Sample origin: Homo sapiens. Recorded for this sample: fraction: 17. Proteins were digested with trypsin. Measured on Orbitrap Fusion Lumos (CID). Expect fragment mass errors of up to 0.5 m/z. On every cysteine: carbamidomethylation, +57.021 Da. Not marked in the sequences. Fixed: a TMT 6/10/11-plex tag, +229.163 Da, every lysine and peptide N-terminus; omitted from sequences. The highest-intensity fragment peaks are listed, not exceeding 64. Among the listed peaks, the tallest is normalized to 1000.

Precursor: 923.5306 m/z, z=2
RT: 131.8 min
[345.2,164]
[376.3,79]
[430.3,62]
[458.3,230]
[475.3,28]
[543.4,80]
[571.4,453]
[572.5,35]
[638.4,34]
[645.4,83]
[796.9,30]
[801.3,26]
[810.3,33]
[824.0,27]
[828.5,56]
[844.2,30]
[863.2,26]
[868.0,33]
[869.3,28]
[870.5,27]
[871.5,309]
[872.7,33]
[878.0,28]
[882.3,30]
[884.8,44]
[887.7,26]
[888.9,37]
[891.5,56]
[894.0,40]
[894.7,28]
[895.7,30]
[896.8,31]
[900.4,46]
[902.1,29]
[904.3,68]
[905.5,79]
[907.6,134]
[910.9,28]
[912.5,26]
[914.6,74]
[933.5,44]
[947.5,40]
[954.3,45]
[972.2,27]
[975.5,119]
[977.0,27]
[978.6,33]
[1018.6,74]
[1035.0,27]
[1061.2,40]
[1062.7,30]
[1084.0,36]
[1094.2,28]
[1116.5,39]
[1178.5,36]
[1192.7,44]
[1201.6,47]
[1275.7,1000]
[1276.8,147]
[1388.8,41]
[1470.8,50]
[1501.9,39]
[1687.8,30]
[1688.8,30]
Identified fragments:
  376.3 y1
  475.3 y2
  645.4 y4
  871.5 y6
  1018.6 y7
  1275.7 y9
  638.4 y9++
  1388.8 y10
  1501.9 y11
  345.2 b1
  458.3 b2
  571.4 b3
  828.5 b5
  975.5 b6
  1201.6 b8
  1470.8 b11
  430.3 a2
  543.4 a3
  947.5 a6
  914.6 precursor-H2O++
  572.5 b3 isotope
  872.7 y6 isotope
  1276.8 y9 isotope
Proposed sequence: DLLPCFPEGLVK
Chance of being right: 0.99
Error: -0.5 ppm
Intensity explained: 68%
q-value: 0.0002
Order taken from the database: P4-C5, P7-E8, G9-L10